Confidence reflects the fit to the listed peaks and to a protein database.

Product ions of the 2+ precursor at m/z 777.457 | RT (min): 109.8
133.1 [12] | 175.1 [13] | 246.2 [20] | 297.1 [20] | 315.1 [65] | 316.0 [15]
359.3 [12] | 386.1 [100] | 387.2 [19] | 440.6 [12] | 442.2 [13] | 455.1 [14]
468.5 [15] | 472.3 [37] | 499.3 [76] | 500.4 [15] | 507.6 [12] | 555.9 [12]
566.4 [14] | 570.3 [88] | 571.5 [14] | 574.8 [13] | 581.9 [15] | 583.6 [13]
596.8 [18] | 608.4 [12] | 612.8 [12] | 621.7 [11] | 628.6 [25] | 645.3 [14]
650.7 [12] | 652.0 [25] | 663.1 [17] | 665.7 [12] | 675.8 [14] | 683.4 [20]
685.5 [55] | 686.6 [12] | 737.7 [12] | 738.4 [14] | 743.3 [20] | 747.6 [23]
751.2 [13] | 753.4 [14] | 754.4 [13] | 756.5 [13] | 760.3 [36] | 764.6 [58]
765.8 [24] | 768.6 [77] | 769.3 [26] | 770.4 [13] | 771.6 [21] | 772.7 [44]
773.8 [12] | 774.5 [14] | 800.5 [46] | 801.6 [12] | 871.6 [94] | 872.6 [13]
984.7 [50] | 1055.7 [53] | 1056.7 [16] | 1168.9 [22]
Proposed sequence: [+43.0058]-GTLALALADGGVLLAR (0.90)
Modified residues: carbamylation on the N-terminus; Theoretical neutral mass: 1552.8937 Da; Share of listed intensity explained: 59%; Neutral mass: 1552.899 Da
Fragment matches:
* 175.1 = y1
* 246.2 = y2
* 297.1 = b3-H2O
* 315.1 = b3
* 359.3 = y3
* 386.1 = b4
* 387.2 = b4 isotope
* 472.3 = y4
* 499.3 = b5
* 500.4 = b5 isotope
* 570.3 = b6
* 571.5 = y5
* 628.6 = y6
* 683.4 = b7
* 685.5 = y7
* 686.6 = y7 isotope
* 768.6 = p-H2O(2+)
* 800.5 = y8
* 801.6 = y8 isotope
* 871.6 = y9
* 872.6 = y9 isotope
* 984.7 = y10
* 1055.7 = y11
* 1056.7 = y11 isotope
* 1168.9 = y12

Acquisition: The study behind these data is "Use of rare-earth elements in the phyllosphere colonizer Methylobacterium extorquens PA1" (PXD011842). Species of origin: Methylorubrum extorquens PA1. The sample: strain: PA1; material: bacterial cells; setting: in planta (Arabidopsis thaliana phyllosphere). Proteins were cut into peptides with trypsin. The instrument was Orbitrap Fusion, and the fragmentation method was HCD. Fragment tolerance: 0.5 m/z.